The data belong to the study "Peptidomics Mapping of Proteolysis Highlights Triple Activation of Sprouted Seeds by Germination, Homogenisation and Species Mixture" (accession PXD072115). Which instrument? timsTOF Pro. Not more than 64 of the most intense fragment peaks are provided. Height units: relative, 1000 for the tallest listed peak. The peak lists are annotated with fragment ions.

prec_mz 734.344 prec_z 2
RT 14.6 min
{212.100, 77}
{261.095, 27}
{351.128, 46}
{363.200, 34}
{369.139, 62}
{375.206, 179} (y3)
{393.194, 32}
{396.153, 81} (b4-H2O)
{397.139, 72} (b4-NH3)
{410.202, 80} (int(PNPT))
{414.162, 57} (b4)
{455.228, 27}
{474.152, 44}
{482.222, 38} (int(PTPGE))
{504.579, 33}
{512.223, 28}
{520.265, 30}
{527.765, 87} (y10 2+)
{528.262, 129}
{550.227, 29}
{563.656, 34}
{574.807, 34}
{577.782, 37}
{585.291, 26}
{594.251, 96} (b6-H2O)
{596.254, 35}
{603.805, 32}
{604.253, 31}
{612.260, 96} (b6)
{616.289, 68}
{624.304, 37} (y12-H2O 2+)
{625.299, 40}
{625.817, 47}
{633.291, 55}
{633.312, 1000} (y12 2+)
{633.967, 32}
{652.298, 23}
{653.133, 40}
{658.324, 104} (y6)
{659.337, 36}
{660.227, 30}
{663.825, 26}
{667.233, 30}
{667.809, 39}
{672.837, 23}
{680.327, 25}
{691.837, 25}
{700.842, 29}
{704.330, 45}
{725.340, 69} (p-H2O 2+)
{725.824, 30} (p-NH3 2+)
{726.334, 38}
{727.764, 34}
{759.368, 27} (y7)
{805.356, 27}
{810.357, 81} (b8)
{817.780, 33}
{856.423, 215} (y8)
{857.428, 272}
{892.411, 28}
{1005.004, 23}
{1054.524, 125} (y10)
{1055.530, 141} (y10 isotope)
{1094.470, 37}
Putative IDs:
* SDPNPTPTPGEPMK	90%
Elemental formula: C62H98N16O23S | Theoretical neutral mass: 1466.6711 Da | Matched intensity: 57% | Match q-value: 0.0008 | Precursor neutral mass: 1466.673 Da | Specificity: one end was not made by the enzyme